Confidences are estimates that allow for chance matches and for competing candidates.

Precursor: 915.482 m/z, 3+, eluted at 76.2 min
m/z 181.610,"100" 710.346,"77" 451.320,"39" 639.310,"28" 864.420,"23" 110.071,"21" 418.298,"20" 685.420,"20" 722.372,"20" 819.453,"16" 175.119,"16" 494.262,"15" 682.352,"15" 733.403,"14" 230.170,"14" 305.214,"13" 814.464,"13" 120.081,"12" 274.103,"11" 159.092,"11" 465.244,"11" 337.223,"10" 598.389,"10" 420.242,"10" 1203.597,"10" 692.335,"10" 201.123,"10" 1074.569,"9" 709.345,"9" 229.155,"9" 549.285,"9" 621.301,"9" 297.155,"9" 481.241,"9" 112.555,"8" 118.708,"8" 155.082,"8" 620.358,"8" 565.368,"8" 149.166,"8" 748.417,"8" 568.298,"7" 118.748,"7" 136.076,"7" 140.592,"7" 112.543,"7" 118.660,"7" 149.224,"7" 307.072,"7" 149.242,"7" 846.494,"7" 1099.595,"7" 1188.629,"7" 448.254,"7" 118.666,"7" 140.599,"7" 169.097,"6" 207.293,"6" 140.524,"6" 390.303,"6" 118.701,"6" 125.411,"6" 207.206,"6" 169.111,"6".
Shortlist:
#1 (tmtpro)-C(cam)SSAPGPLELDLTGDLESFK(tmtpro), confident
Mods: a TMTpro tag on the N-terminus, carbamidomethylation on C1 and a TMTpro tag on K20; Molecular formula: C108[13C]14H196N24[15N]4O40S; Theoretical neutral mass: 2743.4235 Da; Source protein: Rho GDP-dissociation inhibitor 1 (ARHGDIA, P52565); Position in protein: 79-98; Taxon: Homo sapiens; Termini: one end was not made by the enzyme; Order not fixed by the main ion series: P5-G6, P7-E9, L10-T13, G14-L16
Ions assigned:
451.320 y1 +K(tmtpro)
598.389 y2 +F
685.420 y3 +S
814.464 y4 +E
1099.595 y7 +GDL
465.244 b1 +(tmtpro)-C(cam)
639.310 b3 +SS
710.346 b4 +A
864.420 b6 +PG
1203.597 b9 +PLE
621.301 b3-18
692.335 b4-18
682.352 a4
274.103 TGD internal
494.262 PGPLE internal
568.298 PLELD internal
120.081 F immonium
305.214 cleaved tag

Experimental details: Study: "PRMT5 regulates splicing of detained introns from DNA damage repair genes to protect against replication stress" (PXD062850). Species of origin: Homo sapiens. Urea lysis, reduction and alkylation, chloroform-methanol precipitation, LysC/trypsin digestion, TMT labelling, basic pH reversed-phase fractionation (96 concatenated to 24, 12 analysed), LC-MS/MS on Orbitrap Eclipse. Enzyme used for proteolysis: trypsin. Spectra from Orbitrap Eclipse, fragmentation method HCD.